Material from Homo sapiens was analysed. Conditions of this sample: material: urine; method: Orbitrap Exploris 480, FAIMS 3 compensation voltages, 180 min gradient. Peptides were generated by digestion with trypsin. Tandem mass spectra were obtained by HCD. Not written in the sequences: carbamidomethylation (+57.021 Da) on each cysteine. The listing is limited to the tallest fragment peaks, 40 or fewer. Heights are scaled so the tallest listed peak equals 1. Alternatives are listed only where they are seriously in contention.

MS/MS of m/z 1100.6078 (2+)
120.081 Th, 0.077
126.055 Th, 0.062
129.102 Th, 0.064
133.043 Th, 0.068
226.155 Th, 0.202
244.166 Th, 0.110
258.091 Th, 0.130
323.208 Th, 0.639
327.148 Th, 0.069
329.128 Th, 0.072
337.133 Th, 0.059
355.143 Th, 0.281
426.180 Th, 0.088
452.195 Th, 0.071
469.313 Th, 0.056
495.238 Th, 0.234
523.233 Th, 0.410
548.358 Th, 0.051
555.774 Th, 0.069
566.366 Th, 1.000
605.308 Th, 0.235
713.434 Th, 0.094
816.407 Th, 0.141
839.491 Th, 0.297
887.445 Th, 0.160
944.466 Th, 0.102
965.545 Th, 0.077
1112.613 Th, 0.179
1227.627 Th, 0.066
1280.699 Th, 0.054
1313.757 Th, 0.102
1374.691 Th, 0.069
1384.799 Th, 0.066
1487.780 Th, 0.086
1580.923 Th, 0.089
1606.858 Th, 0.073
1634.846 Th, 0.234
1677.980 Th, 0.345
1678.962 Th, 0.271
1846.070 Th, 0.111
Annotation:
244.17,y2+ +PK
469.31,y4+ +PK
566.37,y5+ +P
713.43,y6+ +F
1313.76,y12+
1384.80,y13+ +A
1580.92,y15+ +PV
1677.98,y16+ +P
839.49,y16++
1846.07,y18+ +PA
355.14,b3+ +PPC
452.20,b4+ +P
523.23,b5+ +A
816.41,b8+ +PPV
887.45,b9+ +A
944.47,b10+ +G
1227.63,b13+ +PSV
1374.69,b14+ +F
1487.78,b15+ +L
1634.85,b16+ +F
129.10,y1-H2O+
226.16,y2-H2O+
337.13,b3-H2O+
327.15,a3+
495.24,a5+
258.09,internal PC
323.21,internal PPK
329.13,internal CPA
426.18,internal PCPA
120.08,imm F
133.04,imm C(cam)
Best candidate: PPCPAPPVAGPSVFLFPPKPK
ID confidence: firm
Formula: C107H162N24O24S
Monoisotopic mass: 2199.1915 Da
Mass error: +4.4 ppm
Intensity explained: 84%
Bonds covered: 13 of 20
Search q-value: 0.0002
Organism: Homo sapiens
Observed mass: 2199.201 Da
Termini: one end was not made by the enzyme
Residues the ladder does not order: P1-C3, P7-V8, P11-V13, P18-K19, P20-K21